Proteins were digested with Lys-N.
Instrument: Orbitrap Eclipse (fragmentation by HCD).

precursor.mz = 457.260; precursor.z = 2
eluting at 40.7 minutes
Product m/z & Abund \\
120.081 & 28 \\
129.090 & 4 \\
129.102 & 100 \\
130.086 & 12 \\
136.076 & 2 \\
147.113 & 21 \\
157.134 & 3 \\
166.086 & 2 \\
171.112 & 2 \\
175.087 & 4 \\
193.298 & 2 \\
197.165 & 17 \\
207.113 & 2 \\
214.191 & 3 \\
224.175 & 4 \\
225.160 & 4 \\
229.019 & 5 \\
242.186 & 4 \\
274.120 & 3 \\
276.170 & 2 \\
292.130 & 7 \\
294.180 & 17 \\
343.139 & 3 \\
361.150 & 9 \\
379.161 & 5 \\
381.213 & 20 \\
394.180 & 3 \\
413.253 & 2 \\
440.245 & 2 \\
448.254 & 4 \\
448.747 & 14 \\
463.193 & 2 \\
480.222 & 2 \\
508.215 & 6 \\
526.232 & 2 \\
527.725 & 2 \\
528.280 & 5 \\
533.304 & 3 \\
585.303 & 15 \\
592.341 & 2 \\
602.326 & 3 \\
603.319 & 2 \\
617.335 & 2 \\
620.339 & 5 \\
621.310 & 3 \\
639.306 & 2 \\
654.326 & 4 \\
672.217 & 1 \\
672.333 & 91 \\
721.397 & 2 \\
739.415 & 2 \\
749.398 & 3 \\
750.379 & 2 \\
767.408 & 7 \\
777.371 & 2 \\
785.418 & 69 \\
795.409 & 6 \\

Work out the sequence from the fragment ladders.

Neutral mass 912.505 Da (precursor m/z 457.260, 2+).

Here is the y series, read from the C-terminus and starting from water plus a proton (19.018):
y1 147.113: +128.095 = K
y2 294.180: +147.067 = F
y3 381.213: +87.033 = S
y4 528.280: +147.067 = F
y5 585.303: +57.023 = G
y6 672.333: +87.030 = S
y7 785.418: +113.085 = L/I
Remaining mass between the last y ion and MH+: 128.09 = K

b ladder, starting at 1.007 for a proton, read from the N-terminus:
b2 242.186: +241.179 = a gap (could be K + L/I, in either order)
b 533.304: +291.118 = a gap (could be Q + Y, in either order)
b 620.339: +87.035 = S
b 767.408: +147.069 = F
From: last b ion; to: whole peptide (MH+ - H2O); difference: 128.09 = K

The sequence assigned to this spectrum is KLSGFSFK, and its computed mass is 912.507 Da. Telling L from I takes more than these masses.

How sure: 99%
Assignments: imm(F) 120.081 | y1-H2O 129.102 | y1-NH3 130.086 | y1 147.113 | a2 214.191 | b2-H2O 224.175 | b2-NH3 225.160 | b2 242.186 | internal-SGF-H2O 274.120 | y2-H2O 276.170 | internal-SGF 292.130 | y2 294.180 | internal-SGFS 379.161 | y3 381.213 | prec-H2O++ 448.254 | prec-NH3++ 448.747 | y4 528.280 | b5 533.304 | y5 585.303 | a6 592.341 | b6-H2O 602.326 | b6 620.339 | y6-H2O 654.326 | y6 672.333 | a7 739.415 | b7-H2O 749.398 | b7-NH3 750.379 | b7 767.408 | y7 785.418